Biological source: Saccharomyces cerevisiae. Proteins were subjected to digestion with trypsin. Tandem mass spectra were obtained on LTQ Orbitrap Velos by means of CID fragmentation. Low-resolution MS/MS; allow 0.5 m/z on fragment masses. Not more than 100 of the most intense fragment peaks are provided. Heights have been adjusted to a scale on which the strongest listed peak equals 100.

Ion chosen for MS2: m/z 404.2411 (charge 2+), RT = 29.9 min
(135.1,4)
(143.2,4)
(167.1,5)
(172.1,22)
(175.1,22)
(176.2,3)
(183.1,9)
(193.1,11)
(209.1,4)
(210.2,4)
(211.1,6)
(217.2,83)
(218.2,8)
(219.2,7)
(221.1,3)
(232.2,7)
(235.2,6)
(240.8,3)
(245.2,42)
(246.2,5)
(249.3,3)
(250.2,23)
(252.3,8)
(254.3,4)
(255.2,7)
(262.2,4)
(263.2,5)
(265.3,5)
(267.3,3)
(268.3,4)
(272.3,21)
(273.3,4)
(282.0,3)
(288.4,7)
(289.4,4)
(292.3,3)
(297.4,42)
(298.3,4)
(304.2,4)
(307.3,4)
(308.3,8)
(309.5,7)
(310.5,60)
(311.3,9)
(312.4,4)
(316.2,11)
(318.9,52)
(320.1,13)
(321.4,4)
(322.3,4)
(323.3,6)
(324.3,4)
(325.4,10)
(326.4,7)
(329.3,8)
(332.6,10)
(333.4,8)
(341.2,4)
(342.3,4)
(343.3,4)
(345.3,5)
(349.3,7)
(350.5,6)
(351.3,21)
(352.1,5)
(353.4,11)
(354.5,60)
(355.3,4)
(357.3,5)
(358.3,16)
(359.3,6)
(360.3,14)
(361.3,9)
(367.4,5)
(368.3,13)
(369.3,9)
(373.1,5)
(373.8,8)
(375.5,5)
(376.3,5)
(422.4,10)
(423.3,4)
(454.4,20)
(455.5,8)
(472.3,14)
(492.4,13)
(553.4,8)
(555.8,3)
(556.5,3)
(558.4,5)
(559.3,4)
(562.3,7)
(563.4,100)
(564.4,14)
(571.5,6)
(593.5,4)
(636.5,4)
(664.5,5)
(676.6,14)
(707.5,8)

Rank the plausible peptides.
1. MLALEPK[Label:13C(6)] (0.90)

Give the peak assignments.
563.4 -> y5; 217.2 -> a2; 245.2 -> b2; 250.2 -> y2; 676.6 -> y6; 564.4 -> y5 13C; 492.4 -> y4; 316.2 -> b3; 232.2 -> y2-H2O; 558.4 -> b5; 135.1 -> y1-H2O